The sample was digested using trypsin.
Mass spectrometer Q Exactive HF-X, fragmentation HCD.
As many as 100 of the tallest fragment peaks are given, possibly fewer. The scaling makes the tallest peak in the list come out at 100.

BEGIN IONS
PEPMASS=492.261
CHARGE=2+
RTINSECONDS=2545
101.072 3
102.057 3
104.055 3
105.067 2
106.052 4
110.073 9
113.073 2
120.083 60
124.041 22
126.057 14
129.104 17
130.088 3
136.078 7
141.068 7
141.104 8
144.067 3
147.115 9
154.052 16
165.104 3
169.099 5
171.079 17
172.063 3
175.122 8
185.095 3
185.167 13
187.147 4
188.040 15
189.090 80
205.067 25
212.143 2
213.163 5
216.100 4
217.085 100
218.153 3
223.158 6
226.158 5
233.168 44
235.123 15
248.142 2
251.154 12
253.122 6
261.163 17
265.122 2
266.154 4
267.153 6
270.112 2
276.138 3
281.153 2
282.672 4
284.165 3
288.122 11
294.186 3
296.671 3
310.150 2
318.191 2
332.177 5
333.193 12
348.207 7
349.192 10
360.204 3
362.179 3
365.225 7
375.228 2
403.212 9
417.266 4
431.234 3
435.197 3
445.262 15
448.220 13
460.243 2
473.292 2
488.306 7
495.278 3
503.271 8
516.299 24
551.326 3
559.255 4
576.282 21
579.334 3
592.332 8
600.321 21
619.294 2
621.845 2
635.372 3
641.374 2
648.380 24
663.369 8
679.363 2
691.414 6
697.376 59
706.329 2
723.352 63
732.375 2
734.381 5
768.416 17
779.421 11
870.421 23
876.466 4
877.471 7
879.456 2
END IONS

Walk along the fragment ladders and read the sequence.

Precursor m/z 492.261 at 2+ works out to 982.507 Da neutral mass.

y ions, from the C-terminus, starting at water plus a proton (19.018):
y1 175.122: +156.104 = R
y3 333.193: +158.071 = a gap consistent with A + S, or G + T
y4 448.220: +115.027 = D
y5 576.282: +128.062 = Q
y6 723.352: +147.070 = F
y7 870.421: +147.069 = F
What is left from the last y ion to MH+: 113.09 = L/I

From these steps alone: LFFQD(158.071 Da)R. I and L are not distinguished.

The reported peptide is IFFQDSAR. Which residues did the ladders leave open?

SA accounts for the 158.071 gap (calc. 158.069).
Calculated mass 982.487 Da; observed 982.507 Da.

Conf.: very likely, 90%
Fragment ions: 723.35 -> y6; 120.08 -> F immonium; 233.17 -> a2; 870.42 -> y7; 576.28 -> y5; 261.16 -> b2; 448.22 -> y4; 333.19 -> y3; 175.12 -> y1; 216.10 -> y4-17^2; 559.26 -> y5-17; 362.18 -> y6^2; 101.07 -> Q immonium; 706.33 -> y6-17